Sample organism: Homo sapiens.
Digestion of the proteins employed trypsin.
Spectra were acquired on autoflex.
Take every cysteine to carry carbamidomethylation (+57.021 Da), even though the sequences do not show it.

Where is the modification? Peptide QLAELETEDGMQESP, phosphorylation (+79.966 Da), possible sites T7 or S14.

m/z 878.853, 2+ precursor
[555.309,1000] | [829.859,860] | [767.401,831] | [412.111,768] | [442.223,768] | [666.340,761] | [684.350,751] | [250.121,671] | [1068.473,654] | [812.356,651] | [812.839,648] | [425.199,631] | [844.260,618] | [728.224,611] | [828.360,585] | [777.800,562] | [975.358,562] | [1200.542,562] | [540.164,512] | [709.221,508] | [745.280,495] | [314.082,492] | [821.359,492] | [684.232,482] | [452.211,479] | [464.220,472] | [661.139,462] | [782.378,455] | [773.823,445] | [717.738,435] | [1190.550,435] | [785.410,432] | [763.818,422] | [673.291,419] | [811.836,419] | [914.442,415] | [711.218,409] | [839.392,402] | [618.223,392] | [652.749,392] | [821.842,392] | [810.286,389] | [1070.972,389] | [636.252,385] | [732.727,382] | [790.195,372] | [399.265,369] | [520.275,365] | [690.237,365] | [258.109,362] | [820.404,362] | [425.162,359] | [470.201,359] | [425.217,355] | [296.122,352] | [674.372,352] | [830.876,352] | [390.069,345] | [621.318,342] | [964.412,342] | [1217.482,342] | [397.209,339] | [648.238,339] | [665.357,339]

Answer: S14 (QLAELETEDGMQES[Phospho]P). There is a fit between y3 at 412.111, y4 at 540.164 and y6 at 728.224 and S14, and none between y3 at 412.111, y4 at 540.164 and y6 at 728.224 and T7.

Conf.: 0.90
Other possibilities: QLAELET[Phospho]EDGMQESP (prob. 0.10)
Annotation (best match):
412.111  y3
425.199  b4-NH3
442.223  b4
540.164  y4
555.309  b5
666.340  b6-H2O
684.350  b6
728.224  y6
745.280  y7-H3PO4
767.401  b7-H2O
785.410  b7
829.859  parent-H3PO4²⁺
914.442  b8
975.358  y9-H3PO4
1068.473  b10-H2O
1217.482  y11-H3PO4